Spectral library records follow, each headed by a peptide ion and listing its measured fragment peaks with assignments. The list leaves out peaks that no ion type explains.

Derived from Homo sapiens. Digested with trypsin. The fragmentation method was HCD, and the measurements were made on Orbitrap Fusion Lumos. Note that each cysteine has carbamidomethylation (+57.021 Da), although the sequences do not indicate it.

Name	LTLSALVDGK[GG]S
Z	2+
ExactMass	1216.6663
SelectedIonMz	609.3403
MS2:
(185.128 10) = AL internal
(187.144 100) = a2
(197.128 54) = b2-H2O
(201.123 15) = LS internal
(215.139 81) = b2
(254.151 16) = LSA-H2O internal
(272.161 20) = LSA internal
(300.167 29) = GK[GG] internal
(310.213 41) = b3-H2O
(348.188 29) = y2
(371.229 13) = SALV internal
(385.244 8) = LSAL internal
(387.197 12) = y3-H2O
(405.210 37) = y3
(415.194 85) = DGK[GG] internal
(415.255 10) = b4
(468.280 28) = b5-H2O
(486.292 16) = b5
(502.227 13) = y4-H2O
(514.263 26) = VDGK[GG] internal
(520.237 55) = y4
(619.305 46) = y5
(732.390 41) = y6
(785.418 35) = y7-H2O
(803.428 29) = y7
(890.459 62) = y8
(985.536 8) = y9-H2O
(1003.541 55) = y9
(1104.593 19) = y10
Match confidence: almost certain, 99%

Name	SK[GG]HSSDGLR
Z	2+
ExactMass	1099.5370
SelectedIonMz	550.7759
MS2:
(110.071 14) = immonium H
(175.119 9) = y1
(330.177 17) = b2
(345.225 38) = y3
(377.188 16) = y7-H2O++
(386.191 55) = y7++
(449.227 10) = b3-H2O
(467.235 10) = b3
(507.255 11) = y8++
(541.773 17) = precursor-H2O++
(547.285 12) = y5
(634.316 58) = y6
(756.326 7) = b6
(771.376 100) = y7
Match confidence: almost certain, 99%